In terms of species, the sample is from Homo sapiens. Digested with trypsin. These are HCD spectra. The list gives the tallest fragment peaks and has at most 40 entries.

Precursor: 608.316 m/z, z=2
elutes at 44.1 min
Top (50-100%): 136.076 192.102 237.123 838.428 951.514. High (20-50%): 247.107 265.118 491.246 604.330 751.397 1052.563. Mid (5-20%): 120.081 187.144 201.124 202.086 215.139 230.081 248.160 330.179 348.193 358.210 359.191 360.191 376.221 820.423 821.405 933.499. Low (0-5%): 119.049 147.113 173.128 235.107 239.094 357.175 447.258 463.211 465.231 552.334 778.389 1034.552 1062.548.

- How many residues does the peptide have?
  Residues: 10.

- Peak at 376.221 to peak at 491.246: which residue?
  The separation is 115.025, consistent with aspartate (D) at residue mass 115.027.

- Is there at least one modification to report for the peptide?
  No, nothing to report.

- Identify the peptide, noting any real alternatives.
  YTLSFLDQTK
Certainty: 99%
Could also be: none

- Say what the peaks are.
  - 838.43: y7+
- 951.51: y8+
- 237.12: a2+
- 136.08: immonium Y
- 247.11: b2-H2O+
- 751.40: y6+
- 265.12: b2+
- 604.33: y5+
- 491.25: y4+
- 1052.56: y9+
- 360.19: b3-H2O+
- 376.22: y3+
- 359.19: y3-NH3+
- 187.14: int. TL-CO
- 933.50: y8-H2O+
- 358.21: y3-H2O+
- 248.16: y2+
- 820.42: y7-H2O+
- 201.12: int. LS
- 330.18: int. LSF-H2O
- 215.14: int. TL
- 821.41: y7-NH3+
- 120.08: immonium F
- 348.19: int. LSF
- 1034.55: y9-H2O+
- 235.11: int. SF
- 465.23: b4+
- 173.13: int. LS-CO
- 357.18: int. LDQ
- 147.11: y1+

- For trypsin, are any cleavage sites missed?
  Zero.

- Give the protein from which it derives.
  Coiled-coil domain-containing protein 110 (CCDC110, Q8TBZ0), residues 380 to 389.

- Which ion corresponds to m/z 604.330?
  At m/z 604.330: y5+, corresponding to the last 5 residues (LDQTK), charge 1+.

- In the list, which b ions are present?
  b2 and b4.